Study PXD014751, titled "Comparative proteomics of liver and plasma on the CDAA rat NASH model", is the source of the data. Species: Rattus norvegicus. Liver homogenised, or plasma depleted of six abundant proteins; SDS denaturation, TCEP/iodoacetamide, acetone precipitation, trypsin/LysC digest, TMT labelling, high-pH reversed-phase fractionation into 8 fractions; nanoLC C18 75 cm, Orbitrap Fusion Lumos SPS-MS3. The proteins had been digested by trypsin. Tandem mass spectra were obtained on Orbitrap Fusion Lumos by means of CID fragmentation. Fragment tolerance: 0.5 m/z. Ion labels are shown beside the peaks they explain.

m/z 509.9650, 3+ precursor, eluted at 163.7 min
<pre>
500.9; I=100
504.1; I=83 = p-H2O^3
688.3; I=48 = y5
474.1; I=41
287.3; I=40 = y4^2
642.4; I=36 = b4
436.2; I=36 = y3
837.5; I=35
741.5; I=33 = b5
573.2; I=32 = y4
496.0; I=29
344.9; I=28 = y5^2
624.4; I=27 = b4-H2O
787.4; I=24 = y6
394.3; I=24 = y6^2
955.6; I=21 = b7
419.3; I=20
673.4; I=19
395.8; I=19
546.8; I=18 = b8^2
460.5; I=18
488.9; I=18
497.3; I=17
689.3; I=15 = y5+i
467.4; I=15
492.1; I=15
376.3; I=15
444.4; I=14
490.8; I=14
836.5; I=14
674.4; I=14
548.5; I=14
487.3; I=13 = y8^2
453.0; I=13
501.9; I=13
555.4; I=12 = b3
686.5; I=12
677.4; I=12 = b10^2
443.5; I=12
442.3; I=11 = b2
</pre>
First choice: (tmt)-VLLSVVDHFNR (very high, 99%)
Mods: a TMT 6/10/11-plex tag on the N-terminus
Elemental formula: C67[13C]4H115N18[15N]O18
Calculated monoisotopic mass: 1526.8772 Da
Error: -2.6 ppm
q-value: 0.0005
Stretches of unproven order: V1-L2, F9-N10